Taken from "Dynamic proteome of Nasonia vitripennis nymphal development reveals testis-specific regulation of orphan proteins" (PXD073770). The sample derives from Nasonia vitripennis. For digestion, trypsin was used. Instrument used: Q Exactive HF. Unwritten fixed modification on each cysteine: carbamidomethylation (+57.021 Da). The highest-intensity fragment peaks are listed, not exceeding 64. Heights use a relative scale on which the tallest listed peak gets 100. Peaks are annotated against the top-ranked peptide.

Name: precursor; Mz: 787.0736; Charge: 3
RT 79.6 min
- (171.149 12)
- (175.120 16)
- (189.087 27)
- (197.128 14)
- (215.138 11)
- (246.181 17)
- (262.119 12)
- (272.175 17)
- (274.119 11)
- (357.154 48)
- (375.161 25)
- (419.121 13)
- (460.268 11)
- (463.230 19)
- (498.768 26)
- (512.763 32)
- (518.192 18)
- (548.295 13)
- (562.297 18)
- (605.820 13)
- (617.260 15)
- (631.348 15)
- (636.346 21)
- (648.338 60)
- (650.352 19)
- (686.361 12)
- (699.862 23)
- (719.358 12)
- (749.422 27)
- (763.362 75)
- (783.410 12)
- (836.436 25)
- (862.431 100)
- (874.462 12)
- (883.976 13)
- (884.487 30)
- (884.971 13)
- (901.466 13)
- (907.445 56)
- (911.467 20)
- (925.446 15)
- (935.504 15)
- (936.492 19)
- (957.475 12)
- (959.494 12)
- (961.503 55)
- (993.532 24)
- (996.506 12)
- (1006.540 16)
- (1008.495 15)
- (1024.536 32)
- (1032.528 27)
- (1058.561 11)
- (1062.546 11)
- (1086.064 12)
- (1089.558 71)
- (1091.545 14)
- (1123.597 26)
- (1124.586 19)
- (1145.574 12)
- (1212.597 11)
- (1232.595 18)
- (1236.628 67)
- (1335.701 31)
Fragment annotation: b2 = 189.09, y2 = 246.18, internal SW = 274.12, b3-H2O = 357.15, b3 = 375.16, internal DGMD = 419.12, y4 = 460.27, b8++ = 463.23, b9++ = 512.76, b10++ = 562.30, y6 = 648.34, b13++ = 699.86, y7 = 763.36, y8 = 862.43, b8-H2O = 907.45, b8 = 925.45, y18++ = 936.49, y9 = 961.50, y10 = 1032.53, y20++ = 1086.06, y11 = 1089.56, b10 = 1123.60, y12 = 1236.63, y13 = 1335.70
Sequence: TSWLDGKHVVFGAVVDGMDVVK (confidence 99%)
Calculated mass: 2358.2042 Da | Error: -2.2 ppm | Explained intensity: 57% | Taxon: Nasonia vitripennis